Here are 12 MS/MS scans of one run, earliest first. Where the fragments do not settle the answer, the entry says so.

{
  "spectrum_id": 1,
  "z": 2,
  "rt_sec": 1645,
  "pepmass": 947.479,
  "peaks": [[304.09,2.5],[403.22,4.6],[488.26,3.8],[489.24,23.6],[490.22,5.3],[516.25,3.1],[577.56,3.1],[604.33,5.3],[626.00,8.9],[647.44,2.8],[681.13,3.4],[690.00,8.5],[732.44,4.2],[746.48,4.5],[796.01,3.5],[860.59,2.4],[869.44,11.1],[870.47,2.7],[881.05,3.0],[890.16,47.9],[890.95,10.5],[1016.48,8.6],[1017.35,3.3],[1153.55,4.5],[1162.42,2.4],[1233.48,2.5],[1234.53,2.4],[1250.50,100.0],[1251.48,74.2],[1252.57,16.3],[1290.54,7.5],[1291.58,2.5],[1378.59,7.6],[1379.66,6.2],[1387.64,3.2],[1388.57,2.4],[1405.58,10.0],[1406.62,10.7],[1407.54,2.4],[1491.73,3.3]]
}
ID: N[+0.9840]GMVLKPHFHKDWQR, very strong
Calculated mass: 1892.9468 Da
From protein: Large ribosomal subunit protein eL13 (RPL13, P26373)
Peak labels: 489.24 y3 | 604.33 y4 | 732.44 y5 | 869.44 y6 | 1016.48 y7 | 1153.55 y8 | 577.56 y8^2 | 1250.50 y9 | 626.00 y9^2 | 1378.59 y10 | 690.00 y10^2 | 1491.73 y11 | 746.48 y11^2 | 796.01 y12^2 | 890.16 y14^2 | 304.09 b3 | 403.22 b4 | 516.25 b5 | 1162.42 b10 | 1290.54 b11 | 1405.58 b12 | 1233.48 y9-NH3 | 881.05 y14-H2O^2 | 1387.64 b12-H2O | 488.26 a5 | 490.22 y3+i | 870.47 y6+i | 1017.35 y7+i | 1234.53 y9-NH3+i | 1251.48 y9+i | 1291.58 b11+i | 1379.66 y10+i | 1406.62 b12+i

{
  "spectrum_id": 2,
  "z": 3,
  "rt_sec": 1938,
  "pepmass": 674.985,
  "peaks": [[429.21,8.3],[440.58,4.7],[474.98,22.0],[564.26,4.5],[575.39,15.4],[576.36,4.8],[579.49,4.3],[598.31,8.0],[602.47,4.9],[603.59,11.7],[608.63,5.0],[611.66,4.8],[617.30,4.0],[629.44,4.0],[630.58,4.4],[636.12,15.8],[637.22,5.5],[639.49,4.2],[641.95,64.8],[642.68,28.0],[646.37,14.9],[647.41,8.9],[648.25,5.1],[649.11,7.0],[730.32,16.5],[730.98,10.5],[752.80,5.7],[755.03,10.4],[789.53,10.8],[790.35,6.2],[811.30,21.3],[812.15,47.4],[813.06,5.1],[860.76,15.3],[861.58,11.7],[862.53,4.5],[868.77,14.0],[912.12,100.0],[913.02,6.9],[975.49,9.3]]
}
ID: SISLYYTGEKGQN[+0.9840]QDYR, weak; else SISLYYTGEKGQ[+0.9840]NQDYR, very weak; else SISLYYTGEKGQNQ[+0.9840]DYR, very weak
Peak labels under the best match: 598.31 y10^2 | 649.11 y11^2 | 730.32 y12^2 | 812.15 y13^2 | 868.77 y14^2 | 912.12 y15^2 | 646.37 y16^3

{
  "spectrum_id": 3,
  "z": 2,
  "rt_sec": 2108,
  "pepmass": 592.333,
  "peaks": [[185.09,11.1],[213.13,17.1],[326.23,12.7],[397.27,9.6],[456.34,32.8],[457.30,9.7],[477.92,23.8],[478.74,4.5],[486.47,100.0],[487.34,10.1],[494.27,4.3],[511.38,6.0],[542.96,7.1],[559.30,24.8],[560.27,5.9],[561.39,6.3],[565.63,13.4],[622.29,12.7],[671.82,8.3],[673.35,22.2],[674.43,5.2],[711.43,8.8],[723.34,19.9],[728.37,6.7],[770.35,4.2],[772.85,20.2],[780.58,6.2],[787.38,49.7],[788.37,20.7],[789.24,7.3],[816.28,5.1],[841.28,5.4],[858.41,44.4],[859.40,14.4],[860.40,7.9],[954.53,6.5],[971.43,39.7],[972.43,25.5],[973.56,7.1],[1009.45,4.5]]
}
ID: VILANNCPALR, strong
From protein: Large ribosomal subunit protein eL30 (RPL30, P62888)
Peak labels: 456.34 y4 | 559.30 y5 | 673.35 y6 | 787.38 y7 | 858.41 y8 | 971.43 y9 | 486.47 y9^2 | 542.96 y10^2 | 213.13 b2 | 326.23 b3 | 397.27 b4 | 511.38 b5 | 728.37 b7 | 1009.45 b10 | 770.35 y7-NH3 | 954.53 y9-NH3 | 494.27 b5-NH3 | 711.43 b7-NH3 | 185.09 a2 | 457.30 y4+i | 560.27 y5+i | 674.43 y6+i | 788.37 y7+i | 859.40 y8+i | 972.43 y9+i

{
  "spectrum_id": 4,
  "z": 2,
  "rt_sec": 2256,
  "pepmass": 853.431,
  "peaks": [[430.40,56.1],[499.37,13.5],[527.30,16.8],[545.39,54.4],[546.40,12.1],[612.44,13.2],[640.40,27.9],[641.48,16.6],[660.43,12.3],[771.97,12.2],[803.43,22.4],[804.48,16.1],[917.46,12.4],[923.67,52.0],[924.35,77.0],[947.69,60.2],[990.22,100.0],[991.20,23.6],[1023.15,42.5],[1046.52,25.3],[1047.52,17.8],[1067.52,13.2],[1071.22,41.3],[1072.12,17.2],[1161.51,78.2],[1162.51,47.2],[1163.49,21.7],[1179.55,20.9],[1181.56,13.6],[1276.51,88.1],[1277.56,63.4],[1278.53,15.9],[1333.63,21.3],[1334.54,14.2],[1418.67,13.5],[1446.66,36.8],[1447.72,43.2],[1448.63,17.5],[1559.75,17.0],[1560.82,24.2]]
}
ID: RGPCIIYNEDN[+0.9840]GIIK, strong
From protein: Large ribosomal subunit protein uL4 (RPL4, P36578)
Peak labels: 430.40 y4 | 545.39 y5 | 660.43 y6 | 1179.55 y10 | 527.30 b5 | 640.40 b6 | 803.43 b7 | 917.46 b8 | 1046.52 b9 | 1161.51 b10 | 1276.51 b11 | 1333.63 b12 | 1446.66 b13 | 1559.75 b14 | 499.37 a5 | 612.44 a6 | 1418.67 a13 | 546.40 y5+i | 1047.52 b9+i | 1162.51 b10+i | 1277.56 b11+i | 1334.54 b12+i

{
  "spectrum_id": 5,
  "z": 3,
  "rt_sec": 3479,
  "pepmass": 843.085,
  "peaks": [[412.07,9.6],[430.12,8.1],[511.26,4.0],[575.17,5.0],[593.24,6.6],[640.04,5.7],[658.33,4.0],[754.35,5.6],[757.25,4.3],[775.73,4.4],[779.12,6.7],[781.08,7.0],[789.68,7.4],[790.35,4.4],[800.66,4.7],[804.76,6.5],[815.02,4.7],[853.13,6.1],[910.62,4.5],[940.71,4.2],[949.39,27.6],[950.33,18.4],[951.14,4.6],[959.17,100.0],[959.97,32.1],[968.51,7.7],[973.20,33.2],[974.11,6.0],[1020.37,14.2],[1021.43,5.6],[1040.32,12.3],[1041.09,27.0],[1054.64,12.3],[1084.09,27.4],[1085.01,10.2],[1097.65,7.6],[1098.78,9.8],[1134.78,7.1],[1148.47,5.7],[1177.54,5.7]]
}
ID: [+27.9949]-SSGTSYPDVLKCLKAPILSDSSCK, very weak
Peak labels: 949.39 y9 | 1020.37 y10 | 1148.47 y11 | 853.13 y16^2 | 910.62 y17^2 | 959.17 y18^2 | 1040.32 y19^2 | 1084.09 y20^2 | 1134.78 y21^2 | 412.07 b8^2 | 430.12 b5-H2O | 593.24 b6-H2O | 950.33 y9+i | 1021.43 y10+i

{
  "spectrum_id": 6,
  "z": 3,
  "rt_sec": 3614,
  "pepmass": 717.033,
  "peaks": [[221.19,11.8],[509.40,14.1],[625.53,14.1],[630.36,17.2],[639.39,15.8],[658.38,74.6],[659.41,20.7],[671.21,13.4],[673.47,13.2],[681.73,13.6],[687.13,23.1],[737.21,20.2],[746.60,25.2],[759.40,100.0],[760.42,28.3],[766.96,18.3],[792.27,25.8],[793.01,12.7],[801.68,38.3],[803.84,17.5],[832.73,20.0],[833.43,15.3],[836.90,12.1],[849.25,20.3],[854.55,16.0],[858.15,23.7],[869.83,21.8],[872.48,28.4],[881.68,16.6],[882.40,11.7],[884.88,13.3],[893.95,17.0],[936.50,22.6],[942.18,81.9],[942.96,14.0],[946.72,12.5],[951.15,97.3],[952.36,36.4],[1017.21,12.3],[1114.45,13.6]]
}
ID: TFDAISKTYSYLTPDLWK, strong
Calculated mass: 2148.0779 Da
From protein: Small ribosomal subunit protein uS5 (RPS2, P15880)
Peak labels: 658.38 y5 | 759.40 y6 | 872.48 y7 | 801.68 y13^2 | 858.15 y14^2 | 893.95 y15^2 | 951.15 y16^2 | 1114.45 b10 | 639.39 b11^2 | 746.60 b13^2 | 854.55 y7-H2O | 942.18 y16-H2O^2 | 630.36 b11-H2O^2 | 221.19 a2 | 659.41 y5+i | 760.42 y6+i

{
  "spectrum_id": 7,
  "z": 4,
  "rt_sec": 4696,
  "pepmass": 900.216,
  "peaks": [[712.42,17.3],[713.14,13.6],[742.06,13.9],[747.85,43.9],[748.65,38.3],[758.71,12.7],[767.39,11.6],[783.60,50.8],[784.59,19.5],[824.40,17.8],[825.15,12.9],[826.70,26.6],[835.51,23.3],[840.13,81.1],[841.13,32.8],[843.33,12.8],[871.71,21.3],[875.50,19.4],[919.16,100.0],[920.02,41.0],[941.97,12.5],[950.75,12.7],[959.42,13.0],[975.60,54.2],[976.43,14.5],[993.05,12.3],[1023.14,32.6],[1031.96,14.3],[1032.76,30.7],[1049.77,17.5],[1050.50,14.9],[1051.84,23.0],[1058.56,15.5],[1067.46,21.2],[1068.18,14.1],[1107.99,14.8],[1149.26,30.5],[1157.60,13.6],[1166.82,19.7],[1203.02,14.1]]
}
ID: SGEKPLLGGSLMEYAILSAIAAMNEPKTCSTTALK as its M+2 isotope, strong
From protein: Heterochromatin protein 1-binding protein 3 (HP1BP3, Q5SSJ5)
Peak labels: 824.40 y8 | 747.85 y14^2 | 783.60 y15^2 | 840.13 y16^2 | 875.50 y17^2 | 919.16 y18^2 | 975.60 y19^2 | 1031.96 y20^2 | 1067.46 y21^2 | 1149.26 y22^2 | 767.39 b15^2 | 959.42 b19^2 | 1051.84 b21^2 | 712.42 y13^2 or y21^3

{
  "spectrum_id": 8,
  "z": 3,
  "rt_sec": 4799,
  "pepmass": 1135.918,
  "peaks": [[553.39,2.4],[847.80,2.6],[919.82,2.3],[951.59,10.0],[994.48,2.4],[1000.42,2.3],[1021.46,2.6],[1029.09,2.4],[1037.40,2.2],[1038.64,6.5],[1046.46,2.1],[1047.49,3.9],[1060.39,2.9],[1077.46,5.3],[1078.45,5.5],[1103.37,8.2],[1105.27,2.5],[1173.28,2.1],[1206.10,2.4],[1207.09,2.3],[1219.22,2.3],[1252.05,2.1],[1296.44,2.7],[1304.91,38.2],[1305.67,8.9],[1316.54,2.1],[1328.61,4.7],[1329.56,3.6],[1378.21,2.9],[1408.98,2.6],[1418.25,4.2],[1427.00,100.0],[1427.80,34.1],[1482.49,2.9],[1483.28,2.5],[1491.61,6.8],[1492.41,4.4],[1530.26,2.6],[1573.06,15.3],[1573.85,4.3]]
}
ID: FLYEPFPVESSLLGVLSDHLN[+0.9840]AEIAGGTITSK, weak
Peak labels: 1047.49 y11 | 1304.91 y26^2 | 1427.00 y28^2 | 1491.61 y29^2 | 1573.06 y30^2 | 553.39 b4 | 1418.25 y28-H2O^2

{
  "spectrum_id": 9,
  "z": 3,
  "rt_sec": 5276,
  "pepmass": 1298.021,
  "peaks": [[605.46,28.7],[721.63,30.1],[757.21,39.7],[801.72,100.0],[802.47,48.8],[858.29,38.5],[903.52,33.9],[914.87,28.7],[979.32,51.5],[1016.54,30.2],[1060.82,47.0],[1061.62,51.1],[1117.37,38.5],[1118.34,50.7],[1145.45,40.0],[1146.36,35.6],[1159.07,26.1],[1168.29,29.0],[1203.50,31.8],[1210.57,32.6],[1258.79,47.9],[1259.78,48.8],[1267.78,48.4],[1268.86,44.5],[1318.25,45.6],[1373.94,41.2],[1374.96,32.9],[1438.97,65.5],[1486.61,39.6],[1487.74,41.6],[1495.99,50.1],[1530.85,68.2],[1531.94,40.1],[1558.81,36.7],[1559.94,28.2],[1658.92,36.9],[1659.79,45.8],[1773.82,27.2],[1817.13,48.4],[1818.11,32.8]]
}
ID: no confident match

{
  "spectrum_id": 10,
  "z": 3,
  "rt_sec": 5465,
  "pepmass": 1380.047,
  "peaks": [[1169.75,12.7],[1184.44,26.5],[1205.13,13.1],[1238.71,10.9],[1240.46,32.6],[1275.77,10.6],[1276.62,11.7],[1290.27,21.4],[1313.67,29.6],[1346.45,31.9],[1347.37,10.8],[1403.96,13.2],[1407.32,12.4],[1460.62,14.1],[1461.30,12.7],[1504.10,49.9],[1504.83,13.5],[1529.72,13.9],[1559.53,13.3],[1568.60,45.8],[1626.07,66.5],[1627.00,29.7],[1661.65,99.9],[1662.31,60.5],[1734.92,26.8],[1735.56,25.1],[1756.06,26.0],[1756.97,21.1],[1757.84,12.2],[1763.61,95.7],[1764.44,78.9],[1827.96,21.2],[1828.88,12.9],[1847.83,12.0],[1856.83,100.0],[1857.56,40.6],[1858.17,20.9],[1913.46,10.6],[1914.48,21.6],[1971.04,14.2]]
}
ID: AQLLGEGFADESLDLVAAALFLHPEPFTPPSSPQVGFLR as its M+1 isotope, weak; else AQLLGEGFADESLDLVAAALFLHPEPFTPPSSPQ[+0.9840]VGFLR, very weak
Peak labels under the best match: 1184.44 y11 | 1529.72 y14 | 1756.06 y16 | 1205.13 y22^2 | 1346.45 y25^2 | 1403.96 y26^2 | 1460.62 y27^2 | 1504.10 y28^2 | 1568.60 y29^2 | 1626.07 y30^2 | 1734.92 y32^2 | 1763.61 y33^2 | 1827.96 y34^2 | 1856.83 y35^2 | 1913.46 y36^2 | 1275.77 y36^3 | 1240.46 y23^2 or b24^2 | 1313.67 y37^3 or b13-H2O | 1559.53 b15 or y29-H2O^2 | 1661.65 y31^2 or b32^2 | 1756.97 y16+i

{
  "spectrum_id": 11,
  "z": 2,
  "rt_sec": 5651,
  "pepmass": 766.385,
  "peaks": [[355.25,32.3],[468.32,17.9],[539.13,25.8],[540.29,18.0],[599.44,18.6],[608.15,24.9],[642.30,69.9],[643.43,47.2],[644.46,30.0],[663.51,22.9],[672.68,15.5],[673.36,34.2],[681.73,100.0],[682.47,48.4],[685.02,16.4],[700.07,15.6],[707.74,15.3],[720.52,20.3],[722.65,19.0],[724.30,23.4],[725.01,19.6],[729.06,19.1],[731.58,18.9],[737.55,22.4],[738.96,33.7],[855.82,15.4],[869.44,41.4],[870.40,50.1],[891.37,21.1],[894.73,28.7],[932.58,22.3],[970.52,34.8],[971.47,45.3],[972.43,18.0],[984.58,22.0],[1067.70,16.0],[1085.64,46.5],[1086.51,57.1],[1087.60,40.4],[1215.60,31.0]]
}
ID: GLFEDTNLCAIHAK, strong
Peak labels: 355.25 y3 | 468.32 y4 | 642.30 y6 | 869.44 y8 | 970.52 y9 | 1085.64 y10 | 608.15 y11^2 | 681.73 y12^2 | 729.06 y13-H2O^2

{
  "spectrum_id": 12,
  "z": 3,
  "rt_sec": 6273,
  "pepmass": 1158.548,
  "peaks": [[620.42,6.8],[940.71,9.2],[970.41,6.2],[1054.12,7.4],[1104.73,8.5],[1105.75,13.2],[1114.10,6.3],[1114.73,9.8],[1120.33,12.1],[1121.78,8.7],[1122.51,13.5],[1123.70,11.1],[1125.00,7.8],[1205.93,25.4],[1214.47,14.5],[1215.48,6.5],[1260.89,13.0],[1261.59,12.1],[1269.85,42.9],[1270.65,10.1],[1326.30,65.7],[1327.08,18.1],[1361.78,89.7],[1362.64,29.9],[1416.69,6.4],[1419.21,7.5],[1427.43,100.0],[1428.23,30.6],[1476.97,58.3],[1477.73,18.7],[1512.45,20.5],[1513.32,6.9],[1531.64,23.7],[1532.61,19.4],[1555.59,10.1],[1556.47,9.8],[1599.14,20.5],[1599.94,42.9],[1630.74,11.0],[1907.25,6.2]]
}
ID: FQSSAVMALQ[+0.9840]EACEAYLVGLFEDTNLCAIHAK, very weak; else FQSSAVMALQEACEAYLVGLFEDTN[+0.9840]LCAIHAK, very weak; else FQ[+0.9840]SSAVMALQEACEAYLVGLFEDTNLCAIHAK, very weak
Peak labels under the best match: 970.41 y9 | 1214.47 y11 | 1531.64 y14 | 1630.74 y15 | 1054.12 y19^2 | 1105.75 y20^2 | 1205.93 y22^2 | 1269.85 y23^2 | 1326.30 y24^2 | 1427.43 y26^2 | 1476.97 y27^2 | 1512.45 y28^2 | 1599.94 y30^2 | 620.42 b6 | 1416.69 b26^2 | 1121.78 b21-H2O^2 | 1261.59 y23-NH3^2 or y23-H2O^2 | 1361.78 y12 or y25^2 | 1215.48 y11+i | 1532.61 y14+i

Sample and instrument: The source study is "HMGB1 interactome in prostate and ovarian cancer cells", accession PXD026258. The sample under study is from Homo sapiens. Sample conditions: material: cancer cells. Cleaved with trypsin. Instrument used: LTQ Orbitrap Velos. Fragmentation used: CID. Fragments were measured at unit resolution, so match them within 0.5 m/z.